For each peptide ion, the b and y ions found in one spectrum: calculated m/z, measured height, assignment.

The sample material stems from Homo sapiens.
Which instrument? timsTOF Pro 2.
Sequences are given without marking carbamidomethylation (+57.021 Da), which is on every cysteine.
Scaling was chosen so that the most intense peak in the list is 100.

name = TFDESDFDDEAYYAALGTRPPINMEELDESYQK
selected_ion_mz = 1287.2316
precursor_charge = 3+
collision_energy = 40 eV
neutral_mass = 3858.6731
Peak: 493.193, Intensity: 84 b4
Peak: 525.267, Intensity: 85 y4
Peak: 580.225, Intensity: 100 b5
Peak: 654.309, Intensity: 36 y5
Peak: 695.252, Intensity: 80 b6
Peak: 842.320, Intensity: 76 b7
Peak: 975.467, Intensity: 65 y16^2+
Peak: 1003.978, Intensity: 59 y17^2+
Peak: 1060.520, Intensity: 59 y18^2+
Peak: 1072.374, Intensity: 58 b9
Peak: 1084.458, Intensity: 74 b19^2+
Peak: 1213.089, Intensity: 91 y21^2+
Peak: 1272.454, Intensity: 46 b11
Peak: 1330.139, Intensity: 96 y23^2+
Peak: 1394.660, Intensity: 81 y24^2+
Peak: 1452.174, Intensity: 60 y25^2+
Peak: 1669.618, Intensity: 27 b14

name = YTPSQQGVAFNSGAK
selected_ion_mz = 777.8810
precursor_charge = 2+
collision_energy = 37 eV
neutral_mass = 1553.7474
Peak: 265.118, Intensity: 40 b2
Peak: 362.203, Intensity: 45 y4
Peak: 476.246, Intensity: 89 y5
Peak: 577.262, Intensity: 54 b5
Peak: 623.315, Intensity: 44 y6
Peak: 694.352, Intensity: 53 y7
Peak: 705.320, Intensity: 32 b6
Peak: 793.420, Intensity: 23 y8
Peak: 850.442, Intensity: 100 y9
Peak: 861.410, Intensity: 32 b8
Peak: 932.447, Intensity: 20 b9
Peak: 978.500, Intensity: 49 y10
Peak: 1106.559, Intensity: 23 y11
Peak: 1193.559, Intensity: 43 b11
Peak: 1193.591, Intensity: 37 y12
Peak: 1290.644, Intensity: 46 y13

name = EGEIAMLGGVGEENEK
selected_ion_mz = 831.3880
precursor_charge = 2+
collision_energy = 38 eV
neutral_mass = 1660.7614
Peak: 316.114, Intensity: 97 b3
Peak: 390.198, Intensity: 10 y3
Peak: 429.198, Intensity: 55 b4
Peak: 500.235, Intensity: 53 b5
Peak: 519.241, Intensity: 63 y4
Peak: 631.276, Intensity: 89 b6
Peak: 648.284, Intensity: 34 y5
Peak: 705.305, Intensity: 55 y6
Peak: 744.360, Intensity: 68 b7
Peak: 801.381, Intensity: 26 b8
Peak: 804.373, Intensity: 52 y7
Peak: 858.403, Intensity: 43 b9
Peak: 861.395, Intensity: 48 y8
Peak: 918.416, Intensity: 100 y9
Peak: 957.471, Intensity: 46 b10
Peak: 1014.492, Intensity: 48 b11
Peak: 1031.500, Intensity: 47 y10
Peak: 1162.541, Intensity: 66 y11
Peak: 1233.578, Intensity: 52 y12
Peak: 1346.662, Intensity: 18 y13

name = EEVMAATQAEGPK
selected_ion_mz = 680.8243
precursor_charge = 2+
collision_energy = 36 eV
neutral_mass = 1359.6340
Peak: 244.166, Intensity: 68 y2
Peak: 259.092, Intensity: 28 b2
Peak: 301.187, Intensity: 51 y3
Peak: 358.161, Intensity: 51 b3
Peak: 501.267, Intensity: 73 y5
Peak: 629.325, Intensity: 55 y6
Peak: 730.373, Intensity: 81 y7
Peak: 801.410, Intensity: 80 y8
Peak: 872.447, Intensity: 100 y9
Peak: 1003.488, Intensity: 44 y10
Peak: 1102.556, Intensity: 32 y11

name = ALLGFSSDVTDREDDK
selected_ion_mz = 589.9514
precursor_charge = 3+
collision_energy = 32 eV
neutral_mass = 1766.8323
Peak: 377.167, Intensity: 64 y3
Peak: 489.230, Intensity: 86 y8^2+
Peak: 506.209, Intensity: 65 y4
Peak: 633.776, Intensity: 66 y11^2+
Peak: 662.310, Intensity: 69 y5
Peak: 707.310, Intensity: 65 y12^2+
Peak: 735.821, Intensity: 100 y13^2+
Peak: 792.363, Intensity: 57 y14^2+
Peak: 878.385, Intensity: 93 y7
Peak: 977.453, Intensity: 65 y8
Peak: 1092.480, Intensity: 13 y9
Peak: 1179.512, Intensity: 21 y10
Peak: 1266.544, Intensity: 30 y11

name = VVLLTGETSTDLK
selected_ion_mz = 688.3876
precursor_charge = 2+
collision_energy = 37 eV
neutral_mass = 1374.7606
Peak: 199.144, Intensity: 33 b2
Peak: 260.197, Intensity: 18 y2
Peak: 312.228, Intensity: 60 b3
Peak: 375.224, Intensity: 26 y3
Peak: 425.312, Intensity: 16 b4
Peak: 476.271, Intensity: 33 y4
Peak: 526.360, Intensity: 19 b5
Peak: 563.304, Intensity: 29 y5
Peak: 664.351, Intensity: 28 y6
Peak: 712.424, Intensity: 8 b7
Peak: 793.394, Intensity: 23 y7
Peak: 850.415, Intensity: 89 y8
Peak: 951.463, Intensity: 100 y9
Peak: 1064.547, Intensity: 22 y10
Peak: 1177.631, Intensity: 41 y11
Peak: 1276.699, Intensity: 8 y12

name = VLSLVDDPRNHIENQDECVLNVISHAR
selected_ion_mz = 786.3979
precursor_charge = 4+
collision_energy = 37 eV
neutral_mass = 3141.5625
Peak: 246.156, Intensity: 43 y2
Peak: 470.247, Intensity: 67 y4
Peak: 623.831, Intensity: 27 b11^2+
Peak: 680.373, Intensity: 47 b12^2+
Peak: 682.399, Intensity: 54 y6
Peak: 706.851, Intensity: 80 y12^2+
Peak: 742.398, Intensity: 46 b7
Peak: 796.442, Intensity: 58 y7
Peak: 1067.995, Intensity: 48 b18^2+
Peak: 1074.516, Intensity: 100 y18^2+
Peak: 1280.627, Intensity: 35 b22^2+
Peak: 1316.120, Intensity: 8 y22^2+